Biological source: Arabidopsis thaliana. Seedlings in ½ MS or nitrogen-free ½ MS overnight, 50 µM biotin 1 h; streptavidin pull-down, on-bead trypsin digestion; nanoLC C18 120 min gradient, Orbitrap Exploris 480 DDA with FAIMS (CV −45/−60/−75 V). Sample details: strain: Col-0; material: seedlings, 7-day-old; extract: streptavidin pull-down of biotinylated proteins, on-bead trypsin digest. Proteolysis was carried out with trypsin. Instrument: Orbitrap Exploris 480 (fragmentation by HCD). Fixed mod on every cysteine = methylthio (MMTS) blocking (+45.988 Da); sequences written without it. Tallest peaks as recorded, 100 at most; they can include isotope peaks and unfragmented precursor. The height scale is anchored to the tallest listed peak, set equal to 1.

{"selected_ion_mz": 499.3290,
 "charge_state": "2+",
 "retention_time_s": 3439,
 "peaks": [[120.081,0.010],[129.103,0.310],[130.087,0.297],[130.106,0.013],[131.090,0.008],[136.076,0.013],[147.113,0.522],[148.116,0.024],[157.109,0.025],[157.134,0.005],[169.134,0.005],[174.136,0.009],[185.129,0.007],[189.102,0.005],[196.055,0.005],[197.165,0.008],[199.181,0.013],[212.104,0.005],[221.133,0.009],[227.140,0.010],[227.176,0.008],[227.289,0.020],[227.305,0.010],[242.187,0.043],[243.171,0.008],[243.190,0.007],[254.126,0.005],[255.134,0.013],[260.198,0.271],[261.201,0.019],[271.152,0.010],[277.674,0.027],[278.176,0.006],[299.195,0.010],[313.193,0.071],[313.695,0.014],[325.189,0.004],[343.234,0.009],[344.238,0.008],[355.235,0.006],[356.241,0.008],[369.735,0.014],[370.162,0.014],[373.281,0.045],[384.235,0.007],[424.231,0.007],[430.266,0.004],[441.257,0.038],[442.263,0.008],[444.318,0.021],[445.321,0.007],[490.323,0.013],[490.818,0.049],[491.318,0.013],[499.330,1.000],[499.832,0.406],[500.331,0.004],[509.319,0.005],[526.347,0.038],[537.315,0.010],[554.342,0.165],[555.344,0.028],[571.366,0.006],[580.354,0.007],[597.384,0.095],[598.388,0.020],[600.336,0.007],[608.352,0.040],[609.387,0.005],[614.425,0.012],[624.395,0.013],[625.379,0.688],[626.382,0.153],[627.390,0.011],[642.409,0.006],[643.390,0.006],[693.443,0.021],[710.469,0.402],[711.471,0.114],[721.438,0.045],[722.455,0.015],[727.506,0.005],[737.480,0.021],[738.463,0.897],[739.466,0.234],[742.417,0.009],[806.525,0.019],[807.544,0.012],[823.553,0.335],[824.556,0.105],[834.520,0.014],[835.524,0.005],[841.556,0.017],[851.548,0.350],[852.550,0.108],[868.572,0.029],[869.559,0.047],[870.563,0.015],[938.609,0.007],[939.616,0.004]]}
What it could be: {"RNIGLALLK": 0.99}
Calculated mass: 996.6444 Da | Precursor error: -1.0 ppm | Cleavages seen: 8 of 8 | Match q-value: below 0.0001 | Observed mass: 996.643 Da | Residues the ladder does not order: none
Fragment assignments:
129.103 y1-H2O
130.087 y1-NH3
130.106 y1-H2O isotope
131.090 y1-NH3 isotope
147.113 y1
148.116 y1 isotope
157.134 internal LA-CO
185.129 internal LA
199.181 internal LL-CO
221.133 b4²⁺
227.176 internal LL
242.187 y2-H2O
243.171 y2-NH3
243.190 y2-H2O isotope
254.126 b2-NH3
260.198 y2
261.201 y2 isotope
271.152 b2
277.674 b5²⁺
278.176 b5²⁺ isotope
313.193 b6²⁺
313.695 b6²⁺ isotope
355.235 internal IGLA
356.241 a3
369.735 b7²⁺
373.281 y3
384.235 b3
424.231 b4-NH3
441.257 b4
442.263 b4 isotope
444.318 y4
445.321 y4 isotope
490.323 parent-H2O²⁺
490.818 parent-NH3²⁺
491.318 parent-NH3²⁺ isotope
499.330 parent²⁺
499.832 parent²⁺ isotope
500.331 parent²⁺ 2nd isotope
526.347 a5
537.315 b5-NH3
554.342 b5
555.344 b5 isotope
597.384 a6
598.388 a6 isotope
608.352 b6-NH3
614.425 y6
625.379 b6
626.382 b6 isotope
627.390 b6 2nd isotope
710.469 a7
711.471 a7 isotope
721.438 b7-NH3
727.506 y7
738.463 b7
739.466 b7 isotope
823.553 a8
824.556 a8 isotope
834.520 b8-NH3
835.524 b8-NH3 isotope
841.556 y8
851.548 b8
852.550 b8 isotope